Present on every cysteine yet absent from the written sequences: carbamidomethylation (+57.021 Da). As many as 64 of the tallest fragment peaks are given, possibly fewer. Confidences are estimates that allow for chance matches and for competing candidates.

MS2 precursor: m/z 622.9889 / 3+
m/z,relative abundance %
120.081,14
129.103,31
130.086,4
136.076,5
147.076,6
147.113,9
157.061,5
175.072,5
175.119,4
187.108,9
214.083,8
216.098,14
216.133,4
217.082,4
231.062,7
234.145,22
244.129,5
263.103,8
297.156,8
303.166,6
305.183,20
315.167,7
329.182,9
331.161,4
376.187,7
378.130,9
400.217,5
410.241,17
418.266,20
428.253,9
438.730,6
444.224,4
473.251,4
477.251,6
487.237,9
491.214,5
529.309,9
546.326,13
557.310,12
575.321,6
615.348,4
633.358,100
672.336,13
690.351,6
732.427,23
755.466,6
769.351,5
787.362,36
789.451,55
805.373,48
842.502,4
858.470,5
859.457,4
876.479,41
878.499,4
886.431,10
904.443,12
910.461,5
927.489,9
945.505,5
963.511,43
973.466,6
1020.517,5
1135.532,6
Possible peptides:
1) EGKIFDDVSSGVSQLASK (almost certain)
Mods: none | Monoisotopic mass: 1865.9371 Da | From protein: ADP-ribosylation factor GTPase-activating protein 1 (ARFGAP1, Q8N6T3) | Position in protein: 261-278 | Neutral mass: 1865.945 Da | Order not shown by the fragments: E1-K3
Annotation: {"633.358": "y6", "789.451": "y8", "805.373": "b7", "963.511": "y10", "876.479": "y9", "787.362": "b7-H2O", "129.103": "y1-H2O", "732.427": "y7", "234.145": "y2", "305.183": "y3", "418.266": "y4", "410.241": "b4-H2O", "120.081": "imm(F)", "216.098": "internal SQ", "672.336": "b6-H2O", "546.326": "y5", "904.443": "b8", "557.310": "b5-H2O", "886.431": "b8-H2O", "147.113": "y1", "329.182": "internal SQL", "428.253": "b4", "378.130": "internal FDD", "487.237": "b9-H2O++", "187.108": "internal VS", "263.103": "internal FD", "297.156": "b3-H2O", "231.062": "internal DD", "315.167": "b3", "376.187": "internal IFD", "690.351": "b6", "147.076": "internal SS-CO", "973.466": "b9-H2O", "1135.532": "b11", "575.321": "b5", "157.061": "internal SS-H2O", "175.072": "internal SS", "400.217": "internal SQLA", "244.129": "internal SGV", "491.214": "internal IFDD", "858.470": "y9-H2O", "945.505": "y10-H2O", "331.161": "internal VSSG", "859.457": "y9-NH3", "615.348": "y6-H2O", "473.251": "y10-H2O++", "216.133": "y2-H2O", "130.086": "y1-NH3"}

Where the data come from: The sample was taken from Homo sapiens. Digest: trypsin. Peptides were fragmented with HCD.